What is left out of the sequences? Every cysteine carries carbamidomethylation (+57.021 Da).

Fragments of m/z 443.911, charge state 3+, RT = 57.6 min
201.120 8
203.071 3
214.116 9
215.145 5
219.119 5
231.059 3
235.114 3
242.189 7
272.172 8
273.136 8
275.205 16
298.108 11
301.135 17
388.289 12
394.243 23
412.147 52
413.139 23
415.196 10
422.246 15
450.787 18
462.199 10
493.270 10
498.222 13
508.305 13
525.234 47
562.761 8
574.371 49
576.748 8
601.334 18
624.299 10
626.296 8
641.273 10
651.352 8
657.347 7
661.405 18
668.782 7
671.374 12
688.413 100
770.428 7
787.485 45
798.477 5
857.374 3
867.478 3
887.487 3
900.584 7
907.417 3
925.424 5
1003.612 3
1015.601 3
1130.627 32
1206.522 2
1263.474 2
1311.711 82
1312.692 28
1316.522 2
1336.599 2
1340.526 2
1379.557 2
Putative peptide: QADDIVNWLKK
Chance of being right: 0.99
Mods: none
Explained intensity: 54%
Cleavages seen: 9 of 10
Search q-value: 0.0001
Precursor neutral mass: 1328.711 Da
Fragment assignments:
201.120 8 unassigned
203.071 3 unassigned
214.116 9 unassigned
215.145 5 unassigned
219.119 5 unassigned
231.059 3 unassigned
235.114 3 unassigned
242.189 7 LK internal
272.172 8 unassigned
273.136 8 unassigned
275.205 16 y2
298.108 11 b3-NH3
301.135 17 unassigned
388.289 12 y3
394.243 23 y6++
412.147 52 b4-H2O
413.139 23 unassigned
415.196 10 unassigned
422.246 15 unassigned
450.787 18 y7++
462.199 10 unassigned
493.270 10 unassigned
498.222 13 unassigned
508.305 13 y8++
525.234 47 b5-H2O
562.761 8 unassigned
574.371 49 y4
576.748 8 unassigned
601.334 18 y10++
624.299 10 b6-H2O
626.296 8 unassigned
641.273 10 unassigned
651.352 8 unassigned
657.347 7 unassigned
661.405 18 unassigned
668.782 7 unassigned
671.374 12 unassigned
688.413 100 y5
770.428 7 unassigned
787.485 45 y6
798.477 5 unassigned
857.374 3 unassigned
867.478 3 unassigned
887.487 3 unassigned
900.584 7 y7
907.417 3 unassigned
925.424 5 unassigned
1003.612 3 unassigned
1015.601 3 y8
1130.627 32 y9
1206.522 2 unassigned
1263.474 2 unassigned
1311.711 82 unassigned
1312.692 28 unassigned
1316.522 2 unassigned
1336.599 2 unassigned
1340.526 2 unassigned
1379.557 2 unassigned

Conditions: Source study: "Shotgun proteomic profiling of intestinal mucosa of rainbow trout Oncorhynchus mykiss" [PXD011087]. The specimen is from Oncorhynchus mykiss. Experimental condition: material: posterior intestinal mucosa; treatment: Yersinia ruckeri biotype 1 (CSF007-82) bath exposure; time: 3 days post exposure; extract: FASP tryptic digest. Digested with trypsin. Acquisition was done on TripleTOF 5600.